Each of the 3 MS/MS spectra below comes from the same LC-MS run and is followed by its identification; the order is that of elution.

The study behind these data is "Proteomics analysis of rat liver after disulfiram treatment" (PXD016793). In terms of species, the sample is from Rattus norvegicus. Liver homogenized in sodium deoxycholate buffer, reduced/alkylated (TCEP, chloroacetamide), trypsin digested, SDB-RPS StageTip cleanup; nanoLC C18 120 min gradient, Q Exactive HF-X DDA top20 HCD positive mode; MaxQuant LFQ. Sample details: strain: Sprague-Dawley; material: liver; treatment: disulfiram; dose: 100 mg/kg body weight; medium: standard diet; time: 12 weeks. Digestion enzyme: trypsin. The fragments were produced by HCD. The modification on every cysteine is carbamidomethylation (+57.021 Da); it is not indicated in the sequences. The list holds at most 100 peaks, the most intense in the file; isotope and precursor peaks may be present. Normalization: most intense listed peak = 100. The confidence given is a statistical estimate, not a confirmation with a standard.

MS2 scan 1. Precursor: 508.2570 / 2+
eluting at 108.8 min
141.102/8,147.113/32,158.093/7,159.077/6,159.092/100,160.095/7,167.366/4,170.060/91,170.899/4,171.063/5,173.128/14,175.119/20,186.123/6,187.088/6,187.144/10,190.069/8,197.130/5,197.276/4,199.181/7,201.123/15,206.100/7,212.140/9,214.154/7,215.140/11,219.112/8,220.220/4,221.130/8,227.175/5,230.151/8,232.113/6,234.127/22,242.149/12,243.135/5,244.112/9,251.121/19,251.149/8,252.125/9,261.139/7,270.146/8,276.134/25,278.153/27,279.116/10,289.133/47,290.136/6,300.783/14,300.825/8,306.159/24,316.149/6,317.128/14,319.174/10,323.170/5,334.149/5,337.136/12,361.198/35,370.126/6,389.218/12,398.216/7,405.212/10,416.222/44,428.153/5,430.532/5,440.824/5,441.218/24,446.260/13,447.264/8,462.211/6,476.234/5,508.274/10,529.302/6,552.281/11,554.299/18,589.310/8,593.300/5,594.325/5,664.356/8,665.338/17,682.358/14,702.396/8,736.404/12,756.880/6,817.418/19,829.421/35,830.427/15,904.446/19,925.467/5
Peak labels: 147.113 -> y1+ +K, 278.153 -> y2+ +M, 441.218 -> y3+ +Y, 554.299 -> y4+ +L, 682.358 -> y5+ +Q, 829.421 -> y6+ +F, 462.211 -> b3+ +WFQ, 665.338 -> y5-NH3+, 306.159 -> a2+, 389.218 -> FQL internal, 405.212 -> QLY internal, 552.281 -> FQLY internal, 159.092 -> immonium W, 160.095 -> immonium W isotope, 830.427 -> y6+ isotope
Leading candidate: WFQLYMK [99%]

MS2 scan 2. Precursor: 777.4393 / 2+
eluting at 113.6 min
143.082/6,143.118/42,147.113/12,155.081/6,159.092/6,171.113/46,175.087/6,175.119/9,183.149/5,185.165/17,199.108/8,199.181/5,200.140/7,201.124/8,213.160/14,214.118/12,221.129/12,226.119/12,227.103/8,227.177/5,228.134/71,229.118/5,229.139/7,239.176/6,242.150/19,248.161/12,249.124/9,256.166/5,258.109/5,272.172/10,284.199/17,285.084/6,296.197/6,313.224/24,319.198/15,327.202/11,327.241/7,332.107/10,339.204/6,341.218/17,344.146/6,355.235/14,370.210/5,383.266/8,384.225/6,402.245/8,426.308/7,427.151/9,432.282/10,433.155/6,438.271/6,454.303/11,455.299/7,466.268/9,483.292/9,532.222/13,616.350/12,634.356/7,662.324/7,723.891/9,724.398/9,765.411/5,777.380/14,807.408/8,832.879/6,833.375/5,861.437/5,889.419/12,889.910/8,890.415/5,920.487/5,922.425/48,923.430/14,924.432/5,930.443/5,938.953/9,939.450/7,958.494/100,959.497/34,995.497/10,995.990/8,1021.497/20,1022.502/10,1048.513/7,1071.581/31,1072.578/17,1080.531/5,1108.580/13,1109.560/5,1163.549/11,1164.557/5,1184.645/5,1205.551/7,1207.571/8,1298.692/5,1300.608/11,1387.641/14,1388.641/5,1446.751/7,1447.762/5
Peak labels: 147.113 -> y1+ +K, 958.494 -> y8+, 171.113 -> b2+ +LG, 284.199 -> b3+ +I, 383.266 -> b4+ +V, 143.118 -> a2+, 327.202 -> IVN internal, 344.146 -> VDE internal, 384.225 -> GIVN internal, 959.497 -> y8+ isotope
Leading candidate: LGIVNVDEAVLHFK [90%]

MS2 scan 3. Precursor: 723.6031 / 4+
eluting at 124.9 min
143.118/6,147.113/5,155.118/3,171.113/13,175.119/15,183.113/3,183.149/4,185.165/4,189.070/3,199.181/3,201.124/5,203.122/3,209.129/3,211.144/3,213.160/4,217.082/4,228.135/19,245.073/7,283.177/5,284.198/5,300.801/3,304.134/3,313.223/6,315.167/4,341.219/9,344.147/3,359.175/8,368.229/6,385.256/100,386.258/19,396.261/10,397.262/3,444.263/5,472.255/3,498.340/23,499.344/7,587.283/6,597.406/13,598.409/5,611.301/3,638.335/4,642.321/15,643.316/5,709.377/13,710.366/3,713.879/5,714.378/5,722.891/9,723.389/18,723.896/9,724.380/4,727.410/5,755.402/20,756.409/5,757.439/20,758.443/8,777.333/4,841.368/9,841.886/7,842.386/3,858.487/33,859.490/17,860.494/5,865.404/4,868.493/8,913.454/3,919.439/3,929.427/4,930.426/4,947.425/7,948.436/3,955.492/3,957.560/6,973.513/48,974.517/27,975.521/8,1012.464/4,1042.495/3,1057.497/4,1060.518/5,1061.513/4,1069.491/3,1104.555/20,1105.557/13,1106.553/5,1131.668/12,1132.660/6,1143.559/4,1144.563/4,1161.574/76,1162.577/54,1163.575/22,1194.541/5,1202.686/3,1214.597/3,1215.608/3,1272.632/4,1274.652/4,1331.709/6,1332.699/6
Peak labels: 175.119 -> y1+ +R, 1057.497 -> y8+, 1194.541 -> y9+ +H, 841.368 -> y13++, 1012.464 -> y16++ +LND, 642.321 -> b5+, 755.402 -> b6+ +L, 868.493 -> b7+ +I, 947.425 -> y15-NH3++, 727.410 -> a6+, 756.409 -> b6+ isotope
Leading candidate: REIENLILNDPDFQHEDYNFLTR [90%]
Probable co-eluting peptide: LGIGMDTCVIPLR [z=2] - 171.113 -> b2+, 284.198 -> b3+, 341.219 -> b4+, 385.256 -> y3+, 498.340 -> y4+, 587.283 -> b6+, 597.406 -> y5+, 757.439 -> y6+, 858.487 -> y7+, 973.513 -> y8+, 1060.518 -> b10+, 1104.555 -> y9+, 1161.574 -> y10+, 1274.652 -> y11+